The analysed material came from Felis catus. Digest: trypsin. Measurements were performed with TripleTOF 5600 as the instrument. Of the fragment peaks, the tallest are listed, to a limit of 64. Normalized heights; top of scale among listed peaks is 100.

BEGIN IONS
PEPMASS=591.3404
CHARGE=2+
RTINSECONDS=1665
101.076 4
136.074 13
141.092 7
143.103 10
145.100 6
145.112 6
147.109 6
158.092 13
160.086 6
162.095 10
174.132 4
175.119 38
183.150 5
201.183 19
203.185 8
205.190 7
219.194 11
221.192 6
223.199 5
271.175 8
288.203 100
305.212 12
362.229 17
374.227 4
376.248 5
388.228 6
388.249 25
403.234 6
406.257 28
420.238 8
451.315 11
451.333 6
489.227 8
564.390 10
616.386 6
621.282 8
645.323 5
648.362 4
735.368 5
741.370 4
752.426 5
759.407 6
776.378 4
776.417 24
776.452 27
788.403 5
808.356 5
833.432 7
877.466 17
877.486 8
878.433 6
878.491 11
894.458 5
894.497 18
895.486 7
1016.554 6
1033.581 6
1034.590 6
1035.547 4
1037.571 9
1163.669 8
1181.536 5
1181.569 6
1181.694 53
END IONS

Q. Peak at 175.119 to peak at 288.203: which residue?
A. The match is leucine or isoleucine (L/I): gap 113.084, residue mass 113.084.

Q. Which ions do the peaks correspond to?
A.
ion	m/z
y1 +R	175.119
y2 +L	288.203
y3 +D	403.234
y6 +PLY	776.417
b1 +(+304.21)-T	406.257
b3 +PL	616.386
b5 +YD	894.497
y1-NH3	158.092
y2-NH3	271.175
y6-NH3	759.407
Imm-Y	136.074
whole tag	305.212

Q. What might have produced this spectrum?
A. (+304.21)-TPLYDLR, secure, 98%

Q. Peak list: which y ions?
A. y1, y2, y3 and y6.